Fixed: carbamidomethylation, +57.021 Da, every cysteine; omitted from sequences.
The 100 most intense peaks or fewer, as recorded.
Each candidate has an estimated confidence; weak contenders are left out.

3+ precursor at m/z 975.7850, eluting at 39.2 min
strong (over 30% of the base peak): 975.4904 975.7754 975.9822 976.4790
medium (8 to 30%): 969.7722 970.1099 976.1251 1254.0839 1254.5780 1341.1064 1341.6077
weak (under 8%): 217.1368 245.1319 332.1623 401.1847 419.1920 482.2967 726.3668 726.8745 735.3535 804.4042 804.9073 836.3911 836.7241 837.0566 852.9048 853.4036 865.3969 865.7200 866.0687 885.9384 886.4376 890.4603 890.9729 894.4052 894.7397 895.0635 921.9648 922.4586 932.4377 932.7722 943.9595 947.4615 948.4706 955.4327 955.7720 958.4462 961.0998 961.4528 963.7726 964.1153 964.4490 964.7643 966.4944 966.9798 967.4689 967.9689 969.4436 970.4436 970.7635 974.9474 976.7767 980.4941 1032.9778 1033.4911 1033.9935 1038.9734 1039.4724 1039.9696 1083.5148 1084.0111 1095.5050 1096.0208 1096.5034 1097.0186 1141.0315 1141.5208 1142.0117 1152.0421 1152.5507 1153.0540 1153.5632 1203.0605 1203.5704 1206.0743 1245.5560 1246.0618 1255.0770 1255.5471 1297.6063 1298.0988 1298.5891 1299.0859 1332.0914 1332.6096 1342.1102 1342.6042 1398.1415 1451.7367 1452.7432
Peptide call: MLSSPEDTMYYNQLNGTLEYQGSKR
Certainty: high
Also possible: none
Elemental formula: C125H193N33O44S2; Calculated monoisotopic mass: 2924.3321 Da; Error: +0.4 ppm; Explained intensity: 35%; Bonds covered: 10 of 24; Residues whose order the peaks leave open: M1-L2, P5-E6, N12-T17, L18-R25
Ion assignments:
y8	980.4941
y14 2+	804.4042
y15 2+	885.9384
y16 2+	967.4689
y17 2+	1032.9778
y18 2+	1083.5148
y19 2+	1141.0315
y21 2+	1254.0839
y22 2+	1297.6063
y22 3+	865.3969
y23 2+	1341.1064
y23 3+	894.4052
b2	245.1319
b3	332.1623
b4	419.1920
y16-H2O 2+	958.4462
y21-NH3 2+	1245.5560
y23-H2O 2+	1332.0914
y23-NH3 2+	1332.6096
b4-H2O	401.1847
a2	217.1368
parent-H2O 3+	969.7722
parent 3+	975.7754
y14 2+ 13C	804.9073
y15 2+ 13C	886.4376
y23 3+ 13C	894.7397
y16 2+ 13C	967.9689
parent-H2O 3+ 13C	970.1099
parent-H2O 3+ 13C2	970.4436
y18 2+ 13C	1084.0111
y21-NH3 2+ 13C	1246.0618
y21 2+ 13C	1254.5780
y21 2+ 13C2	1255.0770
y22 2+ 13C	1298.0988
y22 2+ 13C2	1298.5891
y22 2+ 13C3	1299.0859
y23 2+ 13C	1341.6077
y23 2+ 13C2	1342.1102
y23 2+ 13C3	1342.6042

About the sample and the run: The sample: run type: standard. MS2 fragmentation method: HCD. Source: synthetic peptides.